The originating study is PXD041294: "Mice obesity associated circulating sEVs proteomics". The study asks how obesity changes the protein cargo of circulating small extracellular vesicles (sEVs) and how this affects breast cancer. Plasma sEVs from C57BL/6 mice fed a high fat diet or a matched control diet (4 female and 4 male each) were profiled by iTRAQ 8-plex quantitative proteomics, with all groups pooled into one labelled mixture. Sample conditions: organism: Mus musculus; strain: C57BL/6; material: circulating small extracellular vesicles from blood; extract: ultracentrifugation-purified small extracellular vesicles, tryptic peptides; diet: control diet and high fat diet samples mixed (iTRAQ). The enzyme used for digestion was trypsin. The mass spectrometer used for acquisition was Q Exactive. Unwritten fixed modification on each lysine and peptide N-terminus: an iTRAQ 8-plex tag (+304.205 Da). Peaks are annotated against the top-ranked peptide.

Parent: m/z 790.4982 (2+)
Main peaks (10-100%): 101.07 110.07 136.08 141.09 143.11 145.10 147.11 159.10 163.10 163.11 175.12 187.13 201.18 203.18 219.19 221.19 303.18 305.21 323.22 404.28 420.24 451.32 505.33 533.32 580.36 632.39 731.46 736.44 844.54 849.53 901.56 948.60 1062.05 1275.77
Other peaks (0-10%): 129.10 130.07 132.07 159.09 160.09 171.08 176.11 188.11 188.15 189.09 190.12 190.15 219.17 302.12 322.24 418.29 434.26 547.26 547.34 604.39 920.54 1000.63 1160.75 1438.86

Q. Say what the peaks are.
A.
y1	451.32
y2	580.36
y4	736.44
y5	849.53
y6	948.60
y8	1160.75
b1	420.24
b2	533.32
b3	632.39
b4	731.46
b5	844.54
b6	901.56
b7	1000.63
a2	505.33
a3	604.39
cleaved tag	305.21

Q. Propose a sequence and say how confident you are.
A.
1) DIVVLGVEK	99%